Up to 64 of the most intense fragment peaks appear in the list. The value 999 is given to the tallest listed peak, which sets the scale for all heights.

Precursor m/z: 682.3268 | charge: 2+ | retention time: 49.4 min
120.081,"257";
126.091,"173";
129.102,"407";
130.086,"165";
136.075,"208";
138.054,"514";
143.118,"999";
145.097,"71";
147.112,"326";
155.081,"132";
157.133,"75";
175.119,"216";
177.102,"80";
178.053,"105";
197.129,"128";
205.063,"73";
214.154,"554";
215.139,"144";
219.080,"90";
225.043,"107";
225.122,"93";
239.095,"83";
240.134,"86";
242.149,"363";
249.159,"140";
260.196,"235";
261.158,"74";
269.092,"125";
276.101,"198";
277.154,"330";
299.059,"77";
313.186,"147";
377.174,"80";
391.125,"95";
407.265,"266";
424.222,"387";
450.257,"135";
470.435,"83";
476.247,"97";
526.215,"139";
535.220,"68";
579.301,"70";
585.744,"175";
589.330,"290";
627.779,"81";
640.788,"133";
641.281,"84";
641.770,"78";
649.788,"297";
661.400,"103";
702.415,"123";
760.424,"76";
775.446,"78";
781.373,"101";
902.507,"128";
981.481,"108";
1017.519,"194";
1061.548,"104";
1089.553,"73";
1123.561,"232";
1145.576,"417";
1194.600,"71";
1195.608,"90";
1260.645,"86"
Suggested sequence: AM(ox)GADEAILVSDR
Reliability: very high, 99%
Theoretical neutral mass: 1362.6449 Da | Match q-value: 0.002 | Measured neutral mass: 1362.639 Da
Identified fragments: b2-CH4SO at 155.081; y1 at 175.119; b2 at 219.080; b3 at 276.101; y3 at 377.174; y4 at 476.247; y5 at 589.330; y6 at 702.415; y9 at 1017.519; y11 at 1145.576

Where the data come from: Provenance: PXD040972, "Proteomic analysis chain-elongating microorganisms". enzyme=trypsin. Instrument: Q Exactive, HCD.